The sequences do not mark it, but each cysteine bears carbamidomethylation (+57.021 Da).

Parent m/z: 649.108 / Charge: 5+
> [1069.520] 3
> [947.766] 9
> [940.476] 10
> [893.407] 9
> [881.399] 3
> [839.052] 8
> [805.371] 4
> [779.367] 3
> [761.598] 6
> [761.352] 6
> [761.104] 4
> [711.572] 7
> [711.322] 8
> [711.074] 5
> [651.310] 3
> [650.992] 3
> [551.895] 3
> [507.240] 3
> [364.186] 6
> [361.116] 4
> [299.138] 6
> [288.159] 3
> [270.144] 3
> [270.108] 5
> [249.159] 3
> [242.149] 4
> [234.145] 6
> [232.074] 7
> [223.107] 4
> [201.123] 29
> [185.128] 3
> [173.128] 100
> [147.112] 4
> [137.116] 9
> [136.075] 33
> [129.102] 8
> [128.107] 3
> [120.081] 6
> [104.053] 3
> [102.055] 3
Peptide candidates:
- SISLYYTGEKGQNQDYRGGKN[+0.9840]STWSGESK [75%]
- SISLYYTGEKGQN[+0.9840]QDYRGGKNSTWSGESK [5%]
The fragments leave the site open.
Precursor neutral mass: 3240.504 Da
Fragment ions (top candidate): {"147.112": "y1", "234.145": "y2", "507.240": "y5", "881.399": "y8", "779.367": "y14++", "805.371": "y22+++", "839.052": "y23+++", "893.407": "y24+++", "947.766": "y25+++", "201.123": "b2", "129.102": "y1-H2O", "270.144": "b3-H2O", "173.128": "a2", "364.186": "SLY internal", "102.055": "E immonium", "136.075": "Y immonium"}

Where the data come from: The sample under study is from Homo sapiens. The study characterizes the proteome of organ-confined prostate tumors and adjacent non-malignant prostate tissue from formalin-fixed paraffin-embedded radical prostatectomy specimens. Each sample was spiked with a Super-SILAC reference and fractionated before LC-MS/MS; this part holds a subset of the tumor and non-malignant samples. Digestion enzyme: trypsin. Frag. method: HCD.